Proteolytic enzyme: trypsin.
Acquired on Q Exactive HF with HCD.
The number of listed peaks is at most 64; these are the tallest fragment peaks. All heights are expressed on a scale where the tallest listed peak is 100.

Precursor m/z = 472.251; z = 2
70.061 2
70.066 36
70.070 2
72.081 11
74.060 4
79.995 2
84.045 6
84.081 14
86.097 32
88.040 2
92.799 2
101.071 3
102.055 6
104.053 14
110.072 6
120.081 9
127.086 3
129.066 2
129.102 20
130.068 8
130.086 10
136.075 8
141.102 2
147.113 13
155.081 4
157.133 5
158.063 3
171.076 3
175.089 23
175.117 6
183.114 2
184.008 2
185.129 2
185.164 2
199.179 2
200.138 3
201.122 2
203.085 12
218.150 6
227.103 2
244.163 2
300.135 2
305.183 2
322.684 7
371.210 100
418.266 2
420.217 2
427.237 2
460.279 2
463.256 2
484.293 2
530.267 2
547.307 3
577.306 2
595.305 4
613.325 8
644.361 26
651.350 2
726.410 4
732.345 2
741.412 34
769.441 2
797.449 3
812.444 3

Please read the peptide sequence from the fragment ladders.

For the precursor at m/z 472.251 in charge state 2+, the neutral mass is 942.487 Da.

y-ion series, C-terminus onward, starting at 19.018 (water plus a proton):
y1 147.113: +128.095 = K
y2 218.150: +71.037 = A
y3 305.183: +87.033 = S
y4 418.266: +113.083 = L/I
y5 547.307: +129.041 = E
y6 644.361: +97.054 = P
y7 741.412: +97.051 = P
y8 812.444: +71.032 = A
What remains between the final y ion and the whole peptide (MH+)? 131.05 = M

For the b series, read from the N-terminus and start from a proton (1.007):
b2 203.085: +202.078 = a gap that fits A + M, or D + S, or T + T (order open)
b3 300.135: +97.050 = P

Peptide: MAPPEISAK | calculated mass: 942.484 Da. Caveat: nothing in these steps tells L from I.

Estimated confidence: 0.99
Explained peaks: {"y7^2+": 371.210, "imm. P": 70.066, "y7": 741.412, "imm. L/I": 86.097, "y6": 644.361, "a2": 175.089, "y1-H2O": 129.102, "imm. K-NH3": 84.081, "imm. M": 104.053, "y1": 147.113, "b2": 203.085, "y1-NH3": 130.086, "y6^2+": 322.684, "imm. E": 102.055, "imm. E-H2O": 84.045, "y2": 218.150, "int(PPEISA)": 595.305, "y8": 812.444, "y5": 547.307, "y2-H2O": 200.138, "y4": 418.266, "y2-NH3": 201.122, "y3": 305.183, "int(PE)": 227.103, "b3": 300.135}